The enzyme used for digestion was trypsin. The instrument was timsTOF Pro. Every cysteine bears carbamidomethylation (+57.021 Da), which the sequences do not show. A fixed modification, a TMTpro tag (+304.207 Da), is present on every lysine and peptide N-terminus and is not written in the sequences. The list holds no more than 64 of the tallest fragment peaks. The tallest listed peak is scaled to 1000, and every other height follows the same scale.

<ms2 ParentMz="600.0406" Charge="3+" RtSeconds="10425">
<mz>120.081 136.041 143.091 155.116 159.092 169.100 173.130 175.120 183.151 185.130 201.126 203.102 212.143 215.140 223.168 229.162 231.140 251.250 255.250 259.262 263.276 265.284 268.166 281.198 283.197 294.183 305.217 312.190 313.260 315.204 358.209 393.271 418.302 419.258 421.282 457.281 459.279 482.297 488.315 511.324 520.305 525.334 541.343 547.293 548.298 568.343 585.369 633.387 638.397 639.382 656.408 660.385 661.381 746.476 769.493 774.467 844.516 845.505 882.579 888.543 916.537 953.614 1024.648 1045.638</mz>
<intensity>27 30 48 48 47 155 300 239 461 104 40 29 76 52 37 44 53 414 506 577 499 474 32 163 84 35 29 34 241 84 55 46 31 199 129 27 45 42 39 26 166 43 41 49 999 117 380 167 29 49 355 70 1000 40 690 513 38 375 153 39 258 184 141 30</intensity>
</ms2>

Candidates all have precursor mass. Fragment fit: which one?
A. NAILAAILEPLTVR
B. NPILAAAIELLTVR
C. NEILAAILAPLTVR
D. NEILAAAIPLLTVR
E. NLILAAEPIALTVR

C
b and y ions matched to peaks: 4 for A, 4 for B, 14 for C, 11 for D and 4 for E.

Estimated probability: 99%
Peak identities: 175.120 y1, 185.130 internal-LA, 215.140 internal-LT, 294.183 internal-PLT-H2O, 312.190 internal-PLT, 358.209 y3-NH3, 419.258 b1, 488.315 y4, 520.305 a2, 548.298 b2, 568.343 y5-NH3, 585.369 y5, 633.387 a3, 638.397 y6-H2O, 639.382 y6-NH3, 656.408 y6, 661.381 b3, 746.476 a4, 769.493 y7, 774.467 b4, 845.505 b5, 882.579 y8, 888.543 a6, 916.537 b6, 953.614 y9, 1024.648 y10